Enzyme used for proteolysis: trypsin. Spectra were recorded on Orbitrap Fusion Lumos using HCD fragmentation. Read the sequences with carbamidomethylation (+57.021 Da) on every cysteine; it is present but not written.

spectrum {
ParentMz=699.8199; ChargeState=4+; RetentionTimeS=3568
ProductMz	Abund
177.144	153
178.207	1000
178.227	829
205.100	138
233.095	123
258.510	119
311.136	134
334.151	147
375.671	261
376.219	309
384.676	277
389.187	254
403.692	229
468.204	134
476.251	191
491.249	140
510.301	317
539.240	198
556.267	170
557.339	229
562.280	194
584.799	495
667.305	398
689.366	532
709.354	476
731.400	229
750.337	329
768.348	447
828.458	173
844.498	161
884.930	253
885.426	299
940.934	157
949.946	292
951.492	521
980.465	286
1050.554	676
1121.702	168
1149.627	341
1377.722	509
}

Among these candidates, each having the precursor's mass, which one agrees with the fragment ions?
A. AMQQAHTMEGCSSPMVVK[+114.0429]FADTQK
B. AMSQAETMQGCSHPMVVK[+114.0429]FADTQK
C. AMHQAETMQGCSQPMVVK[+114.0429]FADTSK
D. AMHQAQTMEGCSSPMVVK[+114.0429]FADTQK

D. Counting the matched b and y ions gives 15 for A, 10 for B, 3 for C and 17 for D.

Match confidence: near certain
Marked peaks:
| m/z | ion |
|---|---|
| 376.22 | y3 |
| 491.25 | y4 |
| 562.28 | y5 |
| 709.35 | y6 |
| 951.49 | y7 |
| 476.25 | y7++ |
| 1050.55 | y8 |
| 1149.63 | y9 |
| 1377.72 | y11 |
| 689.37 | y11++ |
| 884.93 | y15++ |
| 468.20 | b4 |
| 539.24 | b5 |
| 667.31 | b6 |
| 334.15 | b6++ |
| 768.35 | b7 |
| 384.68 | b7++ |
| 940.93 | y16-NH3++ |
| 750.34 | b7-H2O |
| 375.67 | b7-H2O++ |
| 205.10 | internal-TM-CO |
| 233.10 | internal-TM |
| 885.43 | y15++ isotope |